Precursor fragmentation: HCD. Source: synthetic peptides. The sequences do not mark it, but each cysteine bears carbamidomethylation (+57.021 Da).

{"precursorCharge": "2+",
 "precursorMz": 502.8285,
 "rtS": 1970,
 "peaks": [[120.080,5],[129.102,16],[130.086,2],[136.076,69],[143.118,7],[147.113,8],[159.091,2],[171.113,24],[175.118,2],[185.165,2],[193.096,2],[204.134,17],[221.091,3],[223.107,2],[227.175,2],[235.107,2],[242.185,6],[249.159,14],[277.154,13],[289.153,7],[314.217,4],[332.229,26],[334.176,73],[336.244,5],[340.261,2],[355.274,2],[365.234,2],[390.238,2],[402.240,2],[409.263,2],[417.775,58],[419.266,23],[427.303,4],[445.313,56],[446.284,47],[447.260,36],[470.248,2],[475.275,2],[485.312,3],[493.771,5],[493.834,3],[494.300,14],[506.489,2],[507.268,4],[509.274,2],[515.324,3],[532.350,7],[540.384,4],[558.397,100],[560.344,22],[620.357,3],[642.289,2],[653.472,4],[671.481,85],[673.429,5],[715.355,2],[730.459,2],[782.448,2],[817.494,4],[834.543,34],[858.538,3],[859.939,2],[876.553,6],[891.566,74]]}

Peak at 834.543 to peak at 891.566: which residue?
With a residue mass of 57.021, glycine (G) matches the gap of 57.023.

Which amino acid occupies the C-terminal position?
Lysine (K).

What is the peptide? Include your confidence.
LGYLIIKGK
Confidence: 0.99

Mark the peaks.
129.102,y1-H2O
130.086,y1-NH3
136.076,imm Y
143.118,a2
147.113,y1
171.113,b2
193.096,int GY-CO
204.134,y2
221.091,int GY
227.175,int LI
242.185,int IK
249.159,int YL-CO
277.154,int YL
314.217,y3-H2O
332.229,y3
334.176,b3
336.244,y6²⁺
340.261,int LII
390.238,int YLI
409.263,y7-NH3²⁺
417.775,y7²⁺
419.266,a4
427.303,y4-H2O
445.313,y4
446.284,y8²⁺
447.260,b4
532.350,a5
558.397,y5
560.344,b5
671.481,y6
673.429,b6
834.543,y7
858.538,b8
891.566,y8

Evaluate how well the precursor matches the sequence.
Taking 502.8288 as the calculated m/z, the error equals -0.6 ppm.

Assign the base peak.
The ion y5 accounts for m/z 558.397: the last 5 residues (IIKGK), charge 1+.